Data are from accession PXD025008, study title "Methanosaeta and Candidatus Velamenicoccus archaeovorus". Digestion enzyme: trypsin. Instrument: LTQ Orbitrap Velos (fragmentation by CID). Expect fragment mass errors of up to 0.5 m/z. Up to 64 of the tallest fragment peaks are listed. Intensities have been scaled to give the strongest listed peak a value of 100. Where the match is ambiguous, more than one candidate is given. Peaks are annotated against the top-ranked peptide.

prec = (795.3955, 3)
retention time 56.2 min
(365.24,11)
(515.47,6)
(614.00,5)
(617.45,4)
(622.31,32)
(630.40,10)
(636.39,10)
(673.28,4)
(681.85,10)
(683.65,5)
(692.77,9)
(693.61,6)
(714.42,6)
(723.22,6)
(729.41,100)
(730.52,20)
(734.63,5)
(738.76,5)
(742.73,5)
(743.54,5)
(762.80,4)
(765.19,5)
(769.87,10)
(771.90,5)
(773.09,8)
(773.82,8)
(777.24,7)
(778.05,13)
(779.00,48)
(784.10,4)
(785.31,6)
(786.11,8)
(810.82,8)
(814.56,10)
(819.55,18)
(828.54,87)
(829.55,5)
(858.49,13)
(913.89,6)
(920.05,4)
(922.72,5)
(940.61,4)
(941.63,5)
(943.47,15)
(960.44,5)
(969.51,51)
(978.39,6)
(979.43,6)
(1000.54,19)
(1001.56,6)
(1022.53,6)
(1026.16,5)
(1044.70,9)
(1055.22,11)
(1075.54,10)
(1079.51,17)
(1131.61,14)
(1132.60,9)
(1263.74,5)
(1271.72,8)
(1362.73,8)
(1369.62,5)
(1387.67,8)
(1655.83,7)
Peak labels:
y6 729.41
y6²⁺ 365.24
y8 +DV 943.47
y9 +G 1000.54
y17²⁺ 920.05
y18²⁺ +V 969.51
y19²⁺ +I 1026.16
y20²⁺ +V 1075.54
b9 940.61
b12 +TDD 1271.72
b12²⁺ 636.39
b13²⁺ +L 692.77
b15²⁺ +GD 779.00
b16 +V 1655.83
b18²⁺ +PE 941.63
b20²⁺ +NI 1055.22
y15-H2O²⁺ 778.05
y18-H2O²⁺ 960.44
b15-H2O²⁺ 769.87
b16-H2O²⁺ 819.55
y7 or b16²⁺ 828.54
y6 isotope 730.52
y9 isotope 1001.56
Assignment: SFVIVEHAGTDDLGDVPENITR
How sure: 99%
Other candidates: none
Modified residues: none
Share of listed intensity explained: 60%
Observed mass: 2383.165 Da
Order not fixed by the main ion series: S1-F2, E6-G9, T10-D12, P17-E18, N19-I20, T21-R22